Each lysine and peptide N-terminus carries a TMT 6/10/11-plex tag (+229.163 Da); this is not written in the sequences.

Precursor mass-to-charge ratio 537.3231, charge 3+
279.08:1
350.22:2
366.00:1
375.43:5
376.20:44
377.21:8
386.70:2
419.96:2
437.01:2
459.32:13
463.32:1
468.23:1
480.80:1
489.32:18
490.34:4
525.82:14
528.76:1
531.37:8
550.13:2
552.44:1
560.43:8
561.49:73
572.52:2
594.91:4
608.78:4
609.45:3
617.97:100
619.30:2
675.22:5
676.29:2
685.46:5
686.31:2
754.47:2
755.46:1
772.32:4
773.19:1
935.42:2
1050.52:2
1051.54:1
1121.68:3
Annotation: {"b9 2+": 617.97, "b8 2+": 561.49, "y1": 376.20, "y2": 489.32, "b7 2+": 525.82, "b6-H2O 2+": 459.32, "precursor-H2O 3+": 531.37, "y1 iso1": 377.21, "y3": 560.43, "b4": 685.46, "y4": 675.22, "y2 iso1": 490.34, "b5": 772.32, "b9-H2O 2+": 608.78, "b8": 1121.68, "b4 iso1": 686.31, "b3": 572.52, "y5 2+": 419.96, "b5-H2O": 754.47, "y4 iso1": 676.29, "b7": 1050.52, "b7 iso1": 1051.54, "b5 iso1": 773.19}
Best hit: TLQISYDALK
ID confidence: almost certain, 99%
Mods: only the fixed ones
Molecular formula: C68[13C]8H126N14[15N]2O21
Precursor mass error: -1.1 ppm
Bond coverage: 7 of 9
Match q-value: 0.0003
Organism: Homo sapiens
Order taken from the database: T1-Q3

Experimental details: The sample derives from Homo sapiens. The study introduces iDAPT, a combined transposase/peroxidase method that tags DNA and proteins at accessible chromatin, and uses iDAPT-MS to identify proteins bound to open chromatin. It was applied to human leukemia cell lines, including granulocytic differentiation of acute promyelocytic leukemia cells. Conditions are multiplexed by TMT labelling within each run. The sample: material: nuclear lysate; extract: streptavidin enrichment of biotin-tagged chromatin proteins. Proteolytic enzyme: trypsin. Fragmentation: CID; instrument: LTQ Orbitrap. MS2 resolution: low (0.5 m/z tolerance).